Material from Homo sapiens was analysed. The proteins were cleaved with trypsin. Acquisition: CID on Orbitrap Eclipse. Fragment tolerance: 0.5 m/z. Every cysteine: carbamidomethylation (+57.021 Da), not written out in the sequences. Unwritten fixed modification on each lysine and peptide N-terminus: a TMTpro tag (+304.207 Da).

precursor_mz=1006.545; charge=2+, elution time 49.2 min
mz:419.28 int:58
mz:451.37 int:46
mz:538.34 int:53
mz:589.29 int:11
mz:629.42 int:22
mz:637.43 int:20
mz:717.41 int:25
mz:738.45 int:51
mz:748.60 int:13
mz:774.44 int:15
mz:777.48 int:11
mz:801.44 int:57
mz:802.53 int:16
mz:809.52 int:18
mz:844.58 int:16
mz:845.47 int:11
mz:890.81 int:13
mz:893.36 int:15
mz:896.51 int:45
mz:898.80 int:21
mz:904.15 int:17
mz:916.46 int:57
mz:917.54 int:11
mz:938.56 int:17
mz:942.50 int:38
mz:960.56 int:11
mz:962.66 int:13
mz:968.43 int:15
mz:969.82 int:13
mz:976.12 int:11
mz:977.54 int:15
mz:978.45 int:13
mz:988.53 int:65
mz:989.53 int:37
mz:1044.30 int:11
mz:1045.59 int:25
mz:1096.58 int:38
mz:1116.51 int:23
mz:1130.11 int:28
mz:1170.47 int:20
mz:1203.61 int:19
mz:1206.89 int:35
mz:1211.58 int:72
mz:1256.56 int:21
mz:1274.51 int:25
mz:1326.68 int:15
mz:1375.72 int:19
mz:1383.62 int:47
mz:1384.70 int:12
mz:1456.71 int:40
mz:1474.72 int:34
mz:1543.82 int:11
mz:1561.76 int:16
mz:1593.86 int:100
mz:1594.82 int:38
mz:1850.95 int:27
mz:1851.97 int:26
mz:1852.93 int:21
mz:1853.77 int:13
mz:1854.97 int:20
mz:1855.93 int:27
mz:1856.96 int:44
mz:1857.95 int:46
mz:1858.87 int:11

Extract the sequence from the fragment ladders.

The neutral mass is 2011.075 Da for the 2+ precursor at m/z 1006.545.

y series, read from the C-terminus, beginning at water plus a proton (19.018):
y1 451.37: +432.35 = K(+304.21)
y2 538.34: +86.97 = S
y3 637.43: +99.09 = V
y4 738.45: +101.02 = T
y5 809.52: +71.07 = A
y6 896.51: +86.99 = S
y8 1096.58: +200.07 = possibly A + E, or L/I + S, or T + V
y9 1211.58: +115.00 = D
y10 1326.68: +115.10 = D
y11 1383.62: +56.94 = G
y13 1593.86: +210.24 = possibly L/I + P
End of the y ladder to MH+: 418.22 = N with the terminal +304.21

Beginning at a proton (1.007), read the b ions from the N-terminus:
b1 419.28: +418.27 = N with the terminal +304.21
b3 629.42: +210.14 = possibly L/I + P
b5 801.44: +172.02 = possibly A + T, or D + G
b6 916.46: +115.02 = D
b7 1045.59: +129.13 = E
b8 1116.51: +70.92 = A
b9 1203.61: +87.10 = S
b10 1274.51: +70.90 = A
b11 1375.72: +101.21 = T
b12 1474.72: +99.00 = V
b13 1561.76: +87.04 = S
Last b ion to MH+ minus water: 432.31 = K(+304.21)

These singly charged ions give only part of the sequence: N[gap 210.14]GDDEASATVSK.

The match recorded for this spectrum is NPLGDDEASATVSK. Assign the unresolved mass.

PL accounts for the 210.14 gap (calc. 210.137).
Calculated mass 2011.072 Da; observed 2011.075 Da.

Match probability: 99%
Identified fragments: 419.28 [b1] | 451.37 [y1] | 538.34 [y2] | 629.42 [b3] | 637.43 [y3] | 738.45 [y4] | 801.44 [b5] | 802.53 [b5 isotope] | 809.52 [y5] | 896.51 [y6] | 916.46 [b6] | 917.54 [b6 isotope] | 1045.59 [b7] | 1096.58 [y8] | 1116.51 [b8] | 1203.61 [b9] | 1211.58 [y9] | 1256.56 [b10-H2O] | 1274.51 [b10] | 1326.68 [y10] | 1375.72 [b11] | 1383.62 [y11] | 1384.70 [y11 isotope] | 1456.71 [b12-H2O] | 1474.72 [b12] | 1543.82 [b13-H2O] | 1561.76 [b13] | 1593.86 [y13] | 1594.82 [y13 isotope]